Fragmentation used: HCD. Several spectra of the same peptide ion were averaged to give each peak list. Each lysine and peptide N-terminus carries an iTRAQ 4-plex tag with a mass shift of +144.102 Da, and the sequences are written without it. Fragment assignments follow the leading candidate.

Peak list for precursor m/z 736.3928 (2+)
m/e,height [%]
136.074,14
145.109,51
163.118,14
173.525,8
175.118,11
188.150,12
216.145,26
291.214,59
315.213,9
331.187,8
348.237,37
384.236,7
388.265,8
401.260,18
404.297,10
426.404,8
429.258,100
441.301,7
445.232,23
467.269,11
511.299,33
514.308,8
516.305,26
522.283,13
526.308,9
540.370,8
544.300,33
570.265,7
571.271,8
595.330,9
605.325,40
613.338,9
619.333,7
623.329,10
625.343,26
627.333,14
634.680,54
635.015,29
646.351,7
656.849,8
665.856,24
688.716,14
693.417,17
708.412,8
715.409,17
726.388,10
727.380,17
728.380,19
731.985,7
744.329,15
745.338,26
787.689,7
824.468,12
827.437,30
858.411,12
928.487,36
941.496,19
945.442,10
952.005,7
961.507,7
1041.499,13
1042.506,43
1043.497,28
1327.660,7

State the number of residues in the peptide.
Peptide length = 10 residues.

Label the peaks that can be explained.
- 291.214: y1 +K
- 348.237: y2 +G
- 511.299: y3 +Y
- 625.343: y4 +N
- 726.388: y5 +T
- 827.437: y6 +T
- 928.487: y7 +T
- 331.187: b1 +W
- 445.232: b2 +N
- 544.300: b3 +V
- 627.333: b4-H2O
- 728.380: b5-H2O
- 516.305: a3
- 727.380: p-H2O 2+
- 136.074: imm. Y
- 145.109: tag ion

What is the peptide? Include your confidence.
{"WNVTTTNYGK": 0.99}

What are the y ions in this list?
y1, y2, y3, y4, y5, y6 and y7.

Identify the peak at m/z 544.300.
Peak at m/z 544.300, assigned b3: the first 3 residues (WNV), charge 1+.